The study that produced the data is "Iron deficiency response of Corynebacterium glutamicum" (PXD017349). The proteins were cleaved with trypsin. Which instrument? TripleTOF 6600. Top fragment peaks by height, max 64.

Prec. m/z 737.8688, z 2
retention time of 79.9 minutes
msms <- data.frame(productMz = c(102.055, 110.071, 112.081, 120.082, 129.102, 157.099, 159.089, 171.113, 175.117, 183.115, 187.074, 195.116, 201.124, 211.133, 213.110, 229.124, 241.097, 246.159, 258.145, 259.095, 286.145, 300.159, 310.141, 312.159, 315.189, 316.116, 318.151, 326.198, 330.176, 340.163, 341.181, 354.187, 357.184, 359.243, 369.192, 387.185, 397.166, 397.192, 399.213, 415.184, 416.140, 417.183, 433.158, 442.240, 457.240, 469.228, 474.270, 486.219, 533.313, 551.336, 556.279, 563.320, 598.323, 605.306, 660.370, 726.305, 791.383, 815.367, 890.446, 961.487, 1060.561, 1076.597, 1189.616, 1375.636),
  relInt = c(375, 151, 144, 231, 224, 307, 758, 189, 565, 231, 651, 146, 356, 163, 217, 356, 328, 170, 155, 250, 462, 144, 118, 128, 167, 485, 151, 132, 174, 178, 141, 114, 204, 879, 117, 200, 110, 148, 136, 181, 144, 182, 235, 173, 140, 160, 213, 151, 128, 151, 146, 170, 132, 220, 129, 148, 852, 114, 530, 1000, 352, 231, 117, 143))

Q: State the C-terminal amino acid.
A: R (arginine).

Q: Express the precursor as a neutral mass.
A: That works out to 1473.723 Da: (m/z − 1.00728) × 2.

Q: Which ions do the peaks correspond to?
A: y1 at 175.117, y2 at 246.159, y3 at 359.243, y4 at 474.270, y5 at 605.306, y6 at 791.383, y7 at 890.446, y8 at 961.487, y9 at 1060.561, y10 at 1189.616, b2 at 157.099, b3 at 286.145, b4 at 415.184, y4-NH3 at 457.240, y6-H2O++ at 387.185, b4-H2O at 397.166, a2 at 129.102, a3 at 258.145, internal-VA at 171.113, internal-GE at 187.074, internal-EE at 259.095, internal-EVA at 300.159, internal-GEE at 316.116, internal-WMD at 433.158, imm. E at 102.055, imm. W at 159.089

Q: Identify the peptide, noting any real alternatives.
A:
#1 VGEEVAVWMDLAR 99%

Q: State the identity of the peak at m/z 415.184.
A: m/z 415.184 represents b4, namely the first 4 residues (VGEE), charge 1+.

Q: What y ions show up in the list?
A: y1, y2, y3, y4, y5, y6, y7, y8, y9 and y10.